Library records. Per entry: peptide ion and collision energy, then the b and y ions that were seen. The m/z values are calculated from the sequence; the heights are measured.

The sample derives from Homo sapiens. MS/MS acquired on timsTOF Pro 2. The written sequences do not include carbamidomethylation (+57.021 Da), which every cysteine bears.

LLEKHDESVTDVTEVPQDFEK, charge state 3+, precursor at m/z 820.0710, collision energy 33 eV
382.185=30.1% "y6++"
476.740=63.4% "b8++"
484.313=24.6% "b4"
526.275=41.0% "b9++"
546.764=76.0% "y9++"
576.798=26.2% "b10++"
596.298=36.6% "y10++"
621.372=28.4% "b5"
634.312=89.6% "b11++"
666.309=52.4% "y5"
683.846=100.0% "b12++"
734.370=45.9% "b13++"
763.362=69.4% "y6"
798.891=60.6% "b14++"
848.425=47.5% "b15++"
862.430=66.7% "y7"
865.441=17.5% "b7"
952.473=28.4% "b8"
991.473=39.9% "y8"
1051.542=25.1% "b9"
1092.521=20.2% "y9"
1116.519=30.6% "y19++"
1156.550=38.8% "b20++"
1191.589=19.1% "y10"
1267.616=39.9% "b11"
1306.616=29.0% "y11"
1467.733=9.8% "b13"

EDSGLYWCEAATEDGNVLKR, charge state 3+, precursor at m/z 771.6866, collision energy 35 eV
303.214=66.1% "y2"
332.109=44.2% "b3"
389.130=56.2% "b4"
416.298=4.5% "y3"
502.214=23.7% "b5"
515.366=33.5% "y4"
516.278=37.5% "y9++"
551.796=25.9% "y10++"
587.315=39.7% "y11++"
629.409=46.9% "y5"
651.836=31.7% "y12++"
665.278=23.2% "b6"
686.431=66.9% "y6"
731.851=29.0% "y13++"
801.458=20.1% "y7"
824.891=63.8% "y14++"
851.357=26.3% "b7"
906.423=100.0% "y15++"
930.500=47.3% "y8"
962.965=54.9% "y16++"
991.475=26.3% "y17++"
1031.548=30.8% "y9"
1034.991=59.8% "y18++"
1092.505=23.2% "y19++"
1102.585=17.9% "y10"
1173.622=24.5% "y11"
1302.665=4.0% "y12"
1383.552=25.9% "b12"
1462.695=4.0% "y13"

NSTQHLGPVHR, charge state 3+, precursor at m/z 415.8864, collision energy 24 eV
254.653=53.3% "y4++"
312.178=54.0% "y2"
408.235=36.2% "y7++"
411.246=100.0% "y3"
508.299=46.7% "y4"
565.320=93.4% "y5"
566.305=49.3% "y10++"
678.405=40.1% "y6"
815.464=56.6% "y7"
943.522=32.9% "y8"

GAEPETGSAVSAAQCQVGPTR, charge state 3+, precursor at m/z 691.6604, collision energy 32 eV
258.108=40.1% "b3"
373.219=64.6% "y3"
430.241=59.9% "y4"
473.232=100.0% "y8++"
484.204=48.3% "b5"
508.751=66.0% "y9++"
529.309=36.1% "y5"
544.269=33.3% "y10++"
585.251=94.6% "b6"
657.368=74.9% "y6"
729.305=21.8% "b8"
800.342=44.2% "b9"
817.398=51.7% "y7"
899.411=44.2% "b10"
908.436=66.0% "y18++"
945.457=29.2% "y8"
986.443=6.1% "b11"
1016.494=33.3% "y9"
1057.480=10.2% "b12"
1087.531=35.4% "y10"
1128.517=36.7% "b13"
1174.563=32.0% "y11"
1273.632=34.7% "y12"

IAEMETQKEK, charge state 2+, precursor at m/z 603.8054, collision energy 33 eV
276.155=100.0% "y2"
314.171=90.7% "b3"
404.250=12.0% "y3"
532.309=86.7% "y4"
574.254=85.4% "b5"
633.357=34.7% "y5"
762.399=97.3% "y6"
893.440=90.7% "y7"
1022.482=12.0% "y8"
1093.519=12.0% "y9"

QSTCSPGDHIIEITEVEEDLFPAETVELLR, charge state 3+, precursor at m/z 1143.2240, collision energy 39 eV
317.146=17.5% "b3"
401.287=25.3% "y3"
514.293=54.2% "y9++"
530.330=39.6% "y4"
587.827=21.8% "y10++"
701.882=11.0% "y12++"
730.446=13.3% "y6"
834.880=23.4% "b15++"
859.488=13.6% "y7"
880.459=24.7% "y15++"
884.415=25.7% "b16++"
930.525=15.3% "y8"
944.981=23.4% "y16++"
948.936=13.6% "b17++"
995.504=50.0% "y17++"
1013.457=29.9% "b18++"
1027.578=100.0% "y9"
1052.046=31.2% "y18++"
1070.971=6.8% "b19++"
1083.452=10.7% "b10"
1116.568=14.6% "y19++"
1127.513=52.0% "b20++"
1174.647=30.5% "y10"
1201.047=67.2% "b21++"
1249.573=39.0% "b22++"
1287.731=3.9% "y11"
1349.613=13.6% "b24++"
1402.758=15.9% "y12"
1531.800=12.3% "y13"
1539.711=14.3% "b14"
1660.843=9.4% "y14"

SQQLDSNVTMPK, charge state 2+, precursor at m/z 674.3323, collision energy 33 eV
216.098=81.8% "b2"
244.166=96.4% "y2"
344.156=79.1% "b3"
375.206=61.8% "y3"
457.241=43.6% "b4"
476.254=100.0% "y4"
575.322=40.9% "y5"
689.365=40.0% "y6"
776.397=91.8% "y7"
872.411=62.7% "b8"
891.424=84.5% "y8"
973.458=43.6% "b9"
1004.508=67.3% "y9"
1104.499=41.8% "b10"
1132.567=35.4% "y10"
1201.552=16.4% "b11"

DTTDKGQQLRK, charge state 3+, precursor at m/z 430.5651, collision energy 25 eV
303.214=33.7% "y2"
318.130=22.1% "b3"
365.222=33.7% "y6++"
416.298=25.8% "y3"
429.269=56.4% "y7++"
486.783=68.1% "y8++"
537.307=100.0% "y9++"
544.357=28.2% "y4"
587.831=52.8% "y10++"
618.273=48.5% "b6"
672.415=30.7% "y5"
729.437=89.6% "y6"
857.532=66.9% "y7"
972.559=29.4% "y8"

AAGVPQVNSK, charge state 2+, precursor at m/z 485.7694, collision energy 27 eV
200.103=23.9% "b3"
234.145=19.0% "y2"
299.171=30.7% "b4"
348.188=27.1% "y3"
396.224=17.6% "b5"
447.256=26.9% "y4"
575.315=23.5% "y5"
672.367=100.0% "y6"
771.436=20.3% "y7"
828.457=30.5% "y8"

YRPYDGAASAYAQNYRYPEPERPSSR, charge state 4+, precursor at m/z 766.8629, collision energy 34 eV
301.672=73.5% "y5++"
320.172=27.3% "b2"
414.720=53.7% "y7++"
446.236=33.9% "y4"
491.225=79.3% "b9++"
526.743=44.6% "b10++"
527.767=44.6% "y9++"
609.299=100.0% "y10++"
695.315=33.9% "b5"
752.336=48.8% "b6"
764.844=30.6% "b14++"
823.373=36.4% "b7"
894.410=7.4% "b8"
925.451=29.8% "y15++"
981.442=36.4% "b9"
1052.480=60.4% "b10"
1119.006=57.9% "b19++"
1157.054=38.0% "y20++"
1232.054=33.1% "b21++"

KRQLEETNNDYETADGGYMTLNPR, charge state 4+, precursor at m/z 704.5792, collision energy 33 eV
272.172=13.3% "y2"
285.203=5.9% "b2"
366.197=6.3% "y6++"
386.215=16.6% "y3"
413.262=6.7% "b3"
443.243=7.8% "b7++"
447.729=6.5% "y7++"
476.239=3.6% "y8++"
499.299=41.2% "y4"
500.265=6.6% "b8++"
526.346=0.7% "b4"
557.286=27.3% "b9++"
562.264=3.6% "y10++"
600.346=86.4% "y5"
614.799=29.3% "b10++"
648.306=7.0% "y12++"
655.389=5.7% "b5"
696.331=20.9% "b11++"
731.387=100.0% "y6"
760.852=34.5% "b12++"
784.431=6.0% "b6"
794.359=6.7% "y14++"
811.376=21.3% "b13++"
846.895=10.9% "b14++"
885.479=2.5% "b7"
894.450=17.3% "y7"
904.408=9.6% "b15++"
908.894=4.6% "y16++"
932.919=7.8% "b16++"
951.472=7.8% "y8"
961.430=34.4% "b17++"
999.522=0.7% "b8"
1008.493=15.1% "y9"
1042.961=9.7% "b18++"
1108.482=3.8% "b19++"
1113.565=0.7% "b9"
1123.520=5.0% "y10"
1159.005=4.6% "b20++"
1194.557=3.5% "y11"
1215.547=4.9% "b21++"
1228.592=4.8% "b10"
1295.605=1.4% "y12"
1391.655=3.1% "b11"
1424.647=3.4% "y13"
1520.698=0.7% "b12"
1621.745=1.9% "b13"